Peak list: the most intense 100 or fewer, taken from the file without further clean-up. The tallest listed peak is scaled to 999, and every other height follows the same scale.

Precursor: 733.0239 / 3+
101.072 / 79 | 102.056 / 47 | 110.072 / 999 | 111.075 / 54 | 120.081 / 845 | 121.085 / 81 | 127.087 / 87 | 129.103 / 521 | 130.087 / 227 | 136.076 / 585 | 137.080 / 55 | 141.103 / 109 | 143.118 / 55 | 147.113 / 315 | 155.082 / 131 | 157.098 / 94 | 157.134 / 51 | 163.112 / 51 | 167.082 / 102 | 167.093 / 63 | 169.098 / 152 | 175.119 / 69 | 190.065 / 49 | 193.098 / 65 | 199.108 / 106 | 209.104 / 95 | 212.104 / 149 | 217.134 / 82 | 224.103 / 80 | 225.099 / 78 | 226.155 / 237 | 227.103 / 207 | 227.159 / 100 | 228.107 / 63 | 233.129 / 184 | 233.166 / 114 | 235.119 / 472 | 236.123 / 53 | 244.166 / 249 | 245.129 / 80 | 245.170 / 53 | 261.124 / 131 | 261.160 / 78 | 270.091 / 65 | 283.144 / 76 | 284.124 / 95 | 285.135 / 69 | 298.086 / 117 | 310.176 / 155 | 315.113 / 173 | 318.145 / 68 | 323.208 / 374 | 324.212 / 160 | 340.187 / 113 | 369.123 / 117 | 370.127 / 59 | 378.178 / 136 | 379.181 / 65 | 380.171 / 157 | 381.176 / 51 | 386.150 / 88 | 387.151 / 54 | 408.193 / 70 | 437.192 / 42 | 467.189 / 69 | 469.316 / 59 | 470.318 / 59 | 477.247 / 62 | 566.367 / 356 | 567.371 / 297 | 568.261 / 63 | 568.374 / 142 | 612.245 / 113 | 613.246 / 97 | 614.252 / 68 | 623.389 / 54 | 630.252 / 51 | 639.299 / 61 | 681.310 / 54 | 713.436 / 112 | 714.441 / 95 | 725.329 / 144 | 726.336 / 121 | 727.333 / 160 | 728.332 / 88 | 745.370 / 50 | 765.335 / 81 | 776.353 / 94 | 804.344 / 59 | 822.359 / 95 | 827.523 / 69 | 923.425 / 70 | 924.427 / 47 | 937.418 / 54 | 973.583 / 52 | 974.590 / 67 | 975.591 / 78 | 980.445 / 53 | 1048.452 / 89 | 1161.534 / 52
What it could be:
- HPYFYGPE[+57.0215]LLFHAEEYK | uncertain, 40%
- [+57.0215]-HPYFYGPELLFHAEEYK | outside chance, 5%
- H[+57.0215]PYFYGPELLFHAEEYK | outside chance, 5%
- another sequence or form | uncertain, 50%
Fragment annotation (top candidate): {"102.056": "immonium E", "110.072": "immonium H", "111.075": "immonium H isotope", "120.081": "immonium F", "121.085": "immonium F isotope", "129.103": "y1-H2O", "130.087": "y1-NH3", "136.076": "immonium Y", "137.080": "immonium Y isotope", "147.113": "y1", "235.119": "b2", "236.123": "b2 isotope", "310.176": "y2", "318.145": "YGP internal", "380.171": "b3-H2O", "381.176": "b3-H2O isotope", "408.193": "PYF internal", "467.189": "HAEE internal", "568.261": "y4", "639.299": "y5", "725.329": "PYFYGP internal", "726.336": "PYFYGP internal isotope", "745.370": "y12(2+)", "765.335": "b6", "776.353": "y6", "923.425": "y7", "924.427": "y7 isotope", "1048.452": "b8", "1161.534": "b9"}

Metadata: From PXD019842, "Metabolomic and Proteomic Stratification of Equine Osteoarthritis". Sample organism: Equus caballus. Experimental condition: material: synovial fluid; extract: native (no depletion). The protease here was trypsin. MS/MS acquired on Q Exactive.